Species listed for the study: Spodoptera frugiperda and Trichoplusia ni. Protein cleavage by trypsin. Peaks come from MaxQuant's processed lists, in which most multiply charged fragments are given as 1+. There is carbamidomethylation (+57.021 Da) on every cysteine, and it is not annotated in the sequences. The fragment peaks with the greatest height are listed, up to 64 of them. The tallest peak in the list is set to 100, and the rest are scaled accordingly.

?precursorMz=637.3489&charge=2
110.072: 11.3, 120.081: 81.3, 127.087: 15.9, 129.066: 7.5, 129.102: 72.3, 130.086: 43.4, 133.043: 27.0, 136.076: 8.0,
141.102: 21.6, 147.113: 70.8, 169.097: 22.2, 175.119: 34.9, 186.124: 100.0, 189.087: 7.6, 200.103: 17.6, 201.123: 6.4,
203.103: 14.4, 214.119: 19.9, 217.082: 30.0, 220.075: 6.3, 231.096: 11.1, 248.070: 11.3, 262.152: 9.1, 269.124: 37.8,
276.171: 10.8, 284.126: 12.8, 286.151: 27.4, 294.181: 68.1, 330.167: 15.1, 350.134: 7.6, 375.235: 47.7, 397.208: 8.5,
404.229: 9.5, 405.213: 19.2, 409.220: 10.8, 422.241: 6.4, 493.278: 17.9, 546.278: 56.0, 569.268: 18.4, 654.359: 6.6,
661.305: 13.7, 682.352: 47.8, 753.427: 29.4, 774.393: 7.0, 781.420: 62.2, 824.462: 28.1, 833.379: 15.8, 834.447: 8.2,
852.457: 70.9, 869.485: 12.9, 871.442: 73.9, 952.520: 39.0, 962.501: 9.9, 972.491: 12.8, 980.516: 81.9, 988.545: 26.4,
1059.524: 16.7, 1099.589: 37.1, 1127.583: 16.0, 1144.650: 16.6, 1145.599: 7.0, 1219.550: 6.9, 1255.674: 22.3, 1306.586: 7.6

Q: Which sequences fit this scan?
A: ERPGELVAQFK (99%)

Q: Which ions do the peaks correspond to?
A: F immonium 120.081, y1-H2O 129.102, y1-NH3 130.086, y1 147.113, int. AQ 200.103, b2-NH3 269.124, y2-H2O 276.171, int. PGE 284.126, b2 286.151, y2 294.181, int. PGEL 397.208, y3-H2O 404.229, y3-NH3 405.213, y3 422.241, y4 493.278, b5 569.268, a6 654.359, b6 682.352, a7 753.427, b7 781.420, a8 824.462, b8-H2O 834.447, b8 852.457, a9 952.520, b9-H2O 962.501, b9 980.516, y9 988.545, a10 1099.589, b10 1127.583, y10 1144.650

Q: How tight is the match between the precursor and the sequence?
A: The error is +0.5 ppm relative to the theoretical m/z of 637.3486.

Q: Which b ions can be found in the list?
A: b2, b5, b6, b7, b8, b9 and b10.

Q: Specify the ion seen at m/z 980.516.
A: m/z 980.516: b9, the first 9 residues (ERPGELVAQ), charge 1+.

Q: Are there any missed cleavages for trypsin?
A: Missed cleavages: none.